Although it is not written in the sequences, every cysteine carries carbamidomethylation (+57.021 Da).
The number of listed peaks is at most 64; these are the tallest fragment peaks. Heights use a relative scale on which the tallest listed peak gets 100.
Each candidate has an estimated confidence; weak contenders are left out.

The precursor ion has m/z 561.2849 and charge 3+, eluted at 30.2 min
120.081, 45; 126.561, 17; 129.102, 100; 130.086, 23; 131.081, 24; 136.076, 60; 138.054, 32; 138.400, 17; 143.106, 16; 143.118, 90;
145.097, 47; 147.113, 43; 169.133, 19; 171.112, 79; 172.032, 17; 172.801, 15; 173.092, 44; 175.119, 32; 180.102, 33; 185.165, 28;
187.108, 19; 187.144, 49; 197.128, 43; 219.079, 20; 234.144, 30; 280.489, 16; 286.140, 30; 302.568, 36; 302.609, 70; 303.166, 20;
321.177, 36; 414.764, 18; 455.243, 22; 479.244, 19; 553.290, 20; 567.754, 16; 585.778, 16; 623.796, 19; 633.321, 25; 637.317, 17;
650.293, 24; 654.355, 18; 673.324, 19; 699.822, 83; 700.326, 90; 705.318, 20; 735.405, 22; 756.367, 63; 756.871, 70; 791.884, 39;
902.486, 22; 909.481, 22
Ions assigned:
- y1, 147.11
- y2, 234.14
- y3, 321.18
- y5, 479.24
- y7, 637.32
- y11^2+, 585.78
- y12^2+, 650.29
- y13^2+, 699.82
- y14^2+, 756.37
- y15^2+, 791.88
- b2, 171.11
- y1-18, 129.10
- y1-17, 130.09
- y3-18, 303.17
- a2, 143.12
- imm(F), 120.08
- y13^2+ isotope, 700.33
- y14^2+ isotope, 756.87
Candidates:
1) VAIVERDDFSAGTSSK [0.99]
Modifications: none
Calculated monoisotopic mass: 1680.8319 Da
Error: +0.6 ppm
Share of listed intensity explained: 49%
Cleavages seen: 10 of 15
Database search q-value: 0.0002
Order taken from the database: R6-F9, S10-A11, G12-T13

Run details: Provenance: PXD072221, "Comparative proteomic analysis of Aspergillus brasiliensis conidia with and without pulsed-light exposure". The sample originates from Aspergillus brasiliensis CBS 101740. Recorded for this sample: strain: CBS 101740; material: conidia; treatment: untreated control; dose: 0 J/cm2. Peptides were produced with trypsin as the protease. Which instrument? Q Exactive HF.